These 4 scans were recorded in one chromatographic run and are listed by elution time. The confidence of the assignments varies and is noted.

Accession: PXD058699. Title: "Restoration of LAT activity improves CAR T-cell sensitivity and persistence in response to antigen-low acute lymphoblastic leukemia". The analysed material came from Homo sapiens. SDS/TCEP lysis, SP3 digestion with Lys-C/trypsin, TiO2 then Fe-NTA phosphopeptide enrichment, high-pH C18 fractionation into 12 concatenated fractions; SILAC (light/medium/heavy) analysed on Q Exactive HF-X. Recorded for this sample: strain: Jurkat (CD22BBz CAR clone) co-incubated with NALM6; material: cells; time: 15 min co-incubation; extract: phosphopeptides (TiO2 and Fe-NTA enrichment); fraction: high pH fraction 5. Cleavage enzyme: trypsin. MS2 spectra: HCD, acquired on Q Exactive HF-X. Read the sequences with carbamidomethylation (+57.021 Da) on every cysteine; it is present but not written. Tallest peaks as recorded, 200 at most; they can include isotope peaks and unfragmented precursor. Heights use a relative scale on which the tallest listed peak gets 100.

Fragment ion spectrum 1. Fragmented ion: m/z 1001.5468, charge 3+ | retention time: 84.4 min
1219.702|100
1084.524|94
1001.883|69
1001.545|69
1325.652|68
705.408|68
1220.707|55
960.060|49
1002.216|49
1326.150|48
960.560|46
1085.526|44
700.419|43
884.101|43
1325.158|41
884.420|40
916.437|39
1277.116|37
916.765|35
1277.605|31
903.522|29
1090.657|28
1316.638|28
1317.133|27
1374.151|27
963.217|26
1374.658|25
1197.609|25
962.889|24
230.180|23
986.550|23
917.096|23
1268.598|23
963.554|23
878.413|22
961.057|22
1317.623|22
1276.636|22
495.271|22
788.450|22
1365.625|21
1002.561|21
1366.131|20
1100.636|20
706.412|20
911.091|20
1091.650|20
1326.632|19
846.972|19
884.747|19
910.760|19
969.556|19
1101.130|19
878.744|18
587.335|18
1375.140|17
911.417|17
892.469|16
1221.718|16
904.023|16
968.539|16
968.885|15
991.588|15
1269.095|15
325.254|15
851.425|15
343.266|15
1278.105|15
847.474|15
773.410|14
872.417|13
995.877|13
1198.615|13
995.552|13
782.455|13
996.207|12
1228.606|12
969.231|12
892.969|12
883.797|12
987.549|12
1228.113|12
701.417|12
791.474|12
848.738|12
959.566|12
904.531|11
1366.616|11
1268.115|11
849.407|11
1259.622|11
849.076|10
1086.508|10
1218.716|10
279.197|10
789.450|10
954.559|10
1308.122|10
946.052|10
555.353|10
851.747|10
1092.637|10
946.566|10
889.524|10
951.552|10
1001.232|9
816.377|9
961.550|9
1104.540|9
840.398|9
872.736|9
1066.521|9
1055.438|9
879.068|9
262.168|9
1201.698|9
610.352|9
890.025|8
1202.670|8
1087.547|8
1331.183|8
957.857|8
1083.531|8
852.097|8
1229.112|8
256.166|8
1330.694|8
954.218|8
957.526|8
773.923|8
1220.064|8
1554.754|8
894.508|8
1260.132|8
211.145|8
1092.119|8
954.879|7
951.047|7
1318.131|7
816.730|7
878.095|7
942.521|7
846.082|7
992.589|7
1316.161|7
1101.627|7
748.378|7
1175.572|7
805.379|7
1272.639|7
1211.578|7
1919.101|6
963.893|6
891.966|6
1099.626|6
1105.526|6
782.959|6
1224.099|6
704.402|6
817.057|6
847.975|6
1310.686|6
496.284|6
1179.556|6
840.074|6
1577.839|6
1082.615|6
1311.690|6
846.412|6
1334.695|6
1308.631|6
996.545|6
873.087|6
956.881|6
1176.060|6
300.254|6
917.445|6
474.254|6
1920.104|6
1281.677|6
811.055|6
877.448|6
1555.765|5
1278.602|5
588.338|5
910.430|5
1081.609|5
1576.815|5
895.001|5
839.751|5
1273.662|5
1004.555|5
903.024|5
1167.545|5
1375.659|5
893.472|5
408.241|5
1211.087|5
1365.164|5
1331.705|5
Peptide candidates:
1) K(+4.03)PLPDHVSIVEPK(+4.03)DEILPTT(+79.97)PISEQK(+4.03) (confidence 98%)
Fragment annotation: y2 +QK(+4.03) at 279.20, y3 +E at 408.24, y4 +S at 495.27, y6 +PI at 705.41, y9 +PTT(+79.97) at 1084.52, y10 +L at 1197.61, y11 +I at 1310.69, y13 +DE at 1554.75, y15++ +PK(+4.03) at 892.47, y23++ at 1330.69, b2 +K(+4.03)P at 230.18, b3 +L at 343.27, b7 at 791.47, b9 +SI at 991.59, b10 +V at 1090.66, b11 +E at 1219.70, b11++ at 610.35, b14++ +PK(+4.03)D at 782.46, b15++ +E at 846.97, b16++ +I at 903.52, b17 +L at 1919.10, b17++ at 960.06, y2-NH3 at 262.17, y7-H3PO4 at 788.45, y9-H3PO4 at 986.55, y9-H2O at 1066.52, y10-H3PO4 at 1099.63, y17-H3PO4++ at 957.53, y22-NH3++ at 1273.66, b3-H2O at 325.25, b11-H2O at 1201.70, b11-NH3 at 1202.67, b16-H2O++ at 894.51, b17-H2O++ at 951.05, b17-NH3++ at 951.55, b20-H3PO4++ at 1100.64, precursor-H2O+++ at 995.55, precursor+++ at 1001.55, int(PL) at 211.15, int(EPK(+4.03)D) at 474.25, int(PK(+4.03)DEI) at 587.34, int(PK(+4.03)DEIL) at 700.42, int(PK(+4.03)DEI) M+1 at 588.34, int(PK(+4.03)DEIL) M+1 at 701.42, y6 M+1 at 706.41, b14++ M+1 at 782.96, y7-H3PO4 M+1 at 789.45, b15++ M+1 at 847.47, b15++ M+2 at 847.98, y15++ M+1 at 892.97, y15++ M+2 at 893.47, b16++ M+1 at 904.02, b16++ M+2 at 904.53, b17++ M+1 at 960.56, b17++ M+2 at 961.06, b17++ M+3 at 961.55, y9-H3PO4 M+1 at 987.55, b9 M+1 at 992.59, precursor-H2O+++ M+1 at 995.88, precursor-H2O+++ M+2 at 996.21, precursor-H2O+++ M+3 at 996.55, precursor+++ M+1 at 1001.88, precursor+++ M+2 at 1002.22, y9 M+1 at 1085.53, b20-H3PO4++ M+1 at 1101.13, b20-H3PO4++ M+2 at 1101.63, y10 M+1 at 1198.62, b11 M+1 at 1220.71, b11 M+2 at 1221.72, y11 M+1 at 1311.69, y13 M+1 at 1555.77, b17 M+1 at 1920.10

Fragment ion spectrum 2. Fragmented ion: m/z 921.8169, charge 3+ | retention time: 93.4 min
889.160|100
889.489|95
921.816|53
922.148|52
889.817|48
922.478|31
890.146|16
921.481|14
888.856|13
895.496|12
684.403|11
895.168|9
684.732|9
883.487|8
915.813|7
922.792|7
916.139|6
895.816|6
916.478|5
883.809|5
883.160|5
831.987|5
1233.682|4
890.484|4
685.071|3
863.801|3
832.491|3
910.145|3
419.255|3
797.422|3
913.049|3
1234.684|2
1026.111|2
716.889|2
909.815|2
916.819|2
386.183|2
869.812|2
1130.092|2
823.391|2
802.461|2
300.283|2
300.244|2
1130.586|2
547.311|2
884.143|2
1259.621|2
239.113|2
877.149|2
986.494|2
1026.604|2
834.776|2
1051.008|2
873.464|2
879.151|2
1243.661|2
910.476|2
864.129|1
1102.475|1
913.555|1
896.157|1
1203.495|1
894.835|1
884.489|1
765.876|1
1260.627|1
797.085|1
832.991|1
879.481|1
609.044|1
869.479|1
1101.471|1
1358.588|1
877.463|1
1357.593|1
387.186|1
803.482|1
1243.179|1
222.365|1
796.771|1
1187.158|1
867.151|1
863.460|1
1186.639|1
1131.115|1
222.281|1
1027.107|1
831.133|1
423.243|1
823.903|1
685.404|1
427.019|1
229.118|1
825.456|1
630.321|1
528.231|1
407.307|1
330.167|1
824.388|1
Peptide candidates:
1) SSSLGNS(+79.97)PER(+6.02)GPLR(+6.02)PFVPEQELLR(+6.02) (confidence 30%)
2) S(+79.97)SSLGNSPER(+6.02)GPLR(+6.02)PFVPEQELLR(+6.02) (confidence 20%)
3) SS(+79.97)SLGNSPER(+6.02)GPLR(+6.02)PFVPEQELLR(+6.02) (confidence 20%)
4) SSS(+79.97)LGNSPER(+6.02)GPLR(+6.02)PFVPEQELLR(+6.02) (confidence 15%)
Fragment annotation for the first candidate: y3 +LLR(+6.02) at 407.31, y10 at 1233.68, y13++ +PLR(+6.02) at 803.48, y14++ +G at 831.99, y15++ +R(+6.02) at 913.05, y17++ +PE at 1026.11, b10 at 1101.47, b14++ at 765.88, y7-NH3 at 873.46, b6-H2O at 528.23, b14-H3PO4++ at 716.89, b21-H3PO4++ at 1130.09, b22-H3PO4++ at 1186.64, b23-H3PO4++ at 1243.18, precursor-H3PO4+++ at 889.16, precursor-H2O+++ at 915.81, precursor+++ at 921.82, y14++ M+1 at 832.49, y14++ M+2 at 832.99, precursor-H3PO4+++ M+1 at 889.49, precursor-H3PO4+++ M+2 at 889.82, precursor-H3PO4+++ M+3 at 890.15, y15++ M+1 at 913.56, precursor+++ M+1 at 922.15, precursor+++ M+2 at 922.48, y17++ M+1 at 1026.60, y17++ M+2 at 1027.11, b10 M+1 at 1102.48, b21-H3PO4++ M+1 at 1130.59, y10 M+1 at 1234.68

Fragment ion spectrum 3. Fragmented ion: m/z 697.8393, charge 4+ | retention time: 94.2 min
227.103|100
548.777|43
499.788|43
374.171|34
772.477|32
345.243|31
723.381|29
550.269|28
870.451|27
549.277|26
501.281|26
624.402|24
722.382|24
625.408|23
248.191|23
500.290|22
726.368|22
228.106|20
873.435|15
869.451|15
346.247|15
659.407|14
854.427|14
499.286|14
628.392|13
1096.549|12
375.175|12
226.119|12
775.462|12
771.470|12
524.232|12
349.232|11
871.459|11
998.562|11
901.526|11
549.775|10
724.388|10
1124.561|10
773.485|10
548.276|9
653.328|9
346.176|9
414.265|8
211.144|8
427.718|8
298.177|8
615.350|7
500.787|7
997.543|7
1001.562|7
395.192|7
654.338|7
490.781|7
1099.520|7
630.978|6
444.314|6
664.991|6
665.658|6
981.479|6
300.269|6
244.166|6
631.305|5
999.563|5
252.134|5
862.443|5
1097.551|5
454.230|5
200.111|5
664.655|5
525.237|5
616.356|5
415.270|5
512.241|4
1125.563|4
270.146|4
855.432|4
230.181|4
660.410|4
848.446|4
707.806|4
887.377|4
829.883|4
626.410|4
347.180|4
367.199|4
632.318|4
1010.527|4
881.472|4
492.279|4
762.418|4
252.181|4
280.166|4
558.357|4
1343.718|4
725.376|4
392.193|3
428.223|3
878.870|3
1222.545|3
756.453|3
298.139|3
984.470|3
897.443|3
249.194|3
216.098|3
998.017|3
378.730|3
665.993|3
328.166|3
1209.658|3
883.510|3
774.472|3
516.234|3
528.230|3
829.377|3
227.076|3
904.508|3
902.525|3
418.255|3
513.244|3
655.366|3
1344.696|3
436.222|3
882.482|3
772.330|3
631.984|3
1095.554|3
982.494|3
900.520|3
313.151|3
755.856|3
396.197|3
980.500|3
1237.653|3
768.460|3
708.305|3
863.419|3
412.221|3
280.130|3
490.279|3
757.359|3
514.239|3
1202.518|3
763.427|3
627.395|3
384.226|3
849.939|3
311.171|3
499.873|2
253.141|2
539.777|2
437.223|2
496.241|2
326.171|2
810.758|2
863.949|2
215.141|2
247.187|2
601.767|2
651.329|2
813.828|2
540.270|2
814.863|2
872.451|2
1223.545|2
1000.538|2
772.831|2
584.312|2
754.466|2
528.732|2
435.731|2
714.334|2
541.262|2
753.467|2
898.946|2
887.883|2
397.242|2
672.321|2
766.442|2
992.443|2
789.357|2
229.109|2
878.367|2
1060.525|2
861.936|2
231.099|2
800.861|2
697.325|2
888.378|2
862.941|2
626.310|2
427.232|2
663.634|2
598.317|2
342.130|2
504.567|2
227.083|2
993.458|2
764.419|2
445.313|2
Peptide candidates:
1) GSVPLSSS(+79.97)PPATHFPDETEITNPVPK(+4.03) (confidence 40%)
2) GSVPLSS(+79.97)SPPATHFPDETEITNPVPK(+4.03) (confidence 15%)
3) GSVPLS(+79.97)SSPPATHFPDETEITNPVPK(+4.03) (confidence 15%)
4) GS(+79.97)VPLSSSPPATHFPDETEITNPVPK(+4.03) (confidence 10%)
5) something else (confidence 20%)
Fragment annotation for the first candidate: y2 +PK(+4.03) at 248.19, y4 +PV at 444.31, y5 +N at 558.36, y6 +T at 659.41, y7 +I at 772.48, y8 +E at 901.53, y12 at 1343.72, b16++ at 829.38, y2-H2O at 230.18, y7-H2O at 754.47, y8-H2O at 883.51, b3-H2O at 226.12, b14-H2O++ at 714.33, y2 M+1 at 249.19, y4 M+1 at 445.31, y6 M+1 at 660.41, y7 M+1 at 773.49, b16++ M+1 at 829.88, y8 M+1 at 902.53

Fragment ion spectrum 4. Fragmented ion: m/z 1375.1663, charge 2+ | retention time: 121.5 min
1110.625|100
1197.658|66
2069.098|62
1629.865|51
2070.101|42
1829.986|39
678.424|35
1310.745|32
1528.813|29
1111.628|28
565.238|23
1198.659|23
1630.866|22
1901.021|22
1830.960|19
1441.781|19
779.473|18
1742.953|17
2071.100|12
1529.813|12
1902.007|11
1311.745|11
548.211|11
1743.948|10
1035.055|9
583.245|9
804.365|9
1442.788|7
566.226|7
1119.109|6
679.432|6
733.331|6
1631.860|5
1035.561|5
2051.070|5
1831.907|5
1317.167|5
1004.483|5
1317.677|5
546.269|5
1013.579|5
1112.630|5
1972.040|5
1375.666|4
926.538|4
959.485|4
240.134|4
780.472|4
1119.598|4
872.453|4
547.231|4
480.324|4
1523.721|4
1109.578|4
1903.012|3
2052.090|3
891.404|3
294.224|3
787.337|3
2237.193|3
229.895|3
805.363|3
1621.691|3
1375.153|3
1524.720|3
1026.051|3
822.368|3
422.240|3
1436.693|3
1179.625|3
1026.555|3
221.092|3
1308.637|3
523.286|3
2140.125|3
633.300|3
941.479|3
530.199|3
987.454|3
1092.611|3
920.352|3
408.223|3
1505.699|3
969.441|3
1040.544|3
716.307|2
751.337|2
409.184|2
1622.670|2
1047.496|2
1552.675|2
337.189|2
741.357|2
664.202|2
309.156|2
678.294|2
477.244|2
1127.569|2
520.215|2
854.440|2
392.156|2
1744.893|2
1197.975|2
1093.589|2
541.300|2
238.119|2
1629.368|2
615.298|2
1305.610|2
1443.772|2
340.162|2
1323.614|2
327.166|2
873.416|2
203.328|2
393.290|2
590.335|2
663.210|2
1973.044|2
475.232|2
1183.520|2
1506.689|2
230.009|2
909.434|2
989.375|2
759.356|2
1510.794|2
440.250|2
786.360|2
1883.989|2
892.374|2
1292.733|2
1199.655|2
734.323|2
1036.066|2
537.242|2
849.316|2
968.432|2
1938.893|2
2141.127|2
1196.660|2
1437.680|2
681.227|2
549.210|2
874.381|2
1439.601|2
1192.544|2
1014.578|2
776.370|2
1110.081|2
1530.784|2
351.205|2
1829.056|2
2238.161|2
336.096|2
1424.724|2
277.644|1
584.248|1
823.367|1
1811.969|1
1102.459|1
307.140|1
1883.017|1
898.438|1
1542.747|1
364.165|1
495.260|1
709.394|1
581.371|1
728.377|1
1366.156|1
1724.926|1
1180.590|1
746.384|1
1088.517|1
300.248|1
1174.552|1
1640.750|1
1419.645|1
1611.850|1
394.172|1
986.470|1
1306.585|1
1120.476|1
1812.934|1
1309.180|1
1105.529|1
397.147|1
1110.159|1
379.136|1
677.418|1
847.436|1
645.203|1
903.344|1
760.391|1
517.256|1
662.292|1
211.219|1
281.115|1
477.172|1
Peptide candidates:
1) GNSSS(+79.97)PAPAASITSMLSPSFTPTSVIR(+6.02) (confidence 60%)
2) GNSS(+79.97)SPAPAASITSMLSPSFTPTSVIR(+6.02) (confidence 30%)
3) GNS(+79.97)SSPAPAASITSMLSPSFTPTSVIR(+6.02) (confidence 10%)
Fragment annotation for the first candidate: y2 +IR(+6.02) at 294.22, y3 +V at 393.29, y4 +S at 480.32, y5 +T at 581.37, y6 +P at 678.42, y7 +T at 779.47, y8 +F at 926.54, y9 +S at 1013.58, y10 +P at 1110.63, y11 +S at 1197.66, y12 +L at 1310.75, y13 +M at 1441.78, y14 +S at 1528.81, y15 +T at 1629.87, y16 +I at 1742.95, y17 +S at 1829.99, y18 +A at 1901.02, y19 +A at 1972.04, y20 +P at 2069.10, y20++ at 1035.06, y21 +A at 2140.13, y22 +P at 2237.19, y22++ at 1119.11, b7 at 681.23, b9 +PA at 849.32, b10 +A at 920.35, b12 +SI at 1120.48, b15 +TSM at 1439.60, b16 +L at 1552.68, y10-H2O at 1092.61, y10-NH3 at 1093.59, y12-H2O at 1292.73, y14-H2O at 1510.79, y15-H2O at 1611.85, y16-H2O at 1724.93, y17-H2O at 1811.97, y17-NH3 at 1812.93, y18-H2O at 1883.02, y18-NH3 at 1883.99, y20-H2O++ at 1026.05, b7-H3PO4 at 583.25, b7-H2O at 663.21, b7-NH3 at 664.20, b9-H3PO4 at 751.34, b10-H3PO4 at 822.37, b11-H2O at 989.38, b12-H2O at 1102.46, b17-H2O at 1621.69, b17-NH3 at 1622.67, precursor-H2O++ at 1366.16, int(APA) at 240.13, int(PAAS) at 327.17, int(S(+79.97)PA) at 336.10, int(PAPA) at 337.19, int(PAPAA) at 408.22, int(PAASI) at 440.25, int(PAPAAS) at 495.26, int(PAASIT) at 541.30, b7-H3PO4 M+1 at 584.25, y6 M+1 at 679.43, y7 M+1 at 780.47, b10-H3PO4 M+1 at 823.37, y9 M+1 at 1014.58, y20-H2O++ M+1 at 1026.56, y20++ M+1 at 1035.56, y20++ M+2 at 1036.07, y10 M+1 at 1111.63, y10 M+2 at 1112.63, y11 M+1 at 1198.66, y11 M+2 at 1199.66, y12 M+1 at 1311.75, y13 M+1 at 1442.79, y14 M+1 at 1529.81, y15 M+1 at 1630.87, y15 M+2 at 1631.86, y16 M+1 at 1743.95, y19 M+1 at 1973.04, y20 M+1 at 2070.10, y20 M+2 at 2071.10, y21 M+1 at 2141.13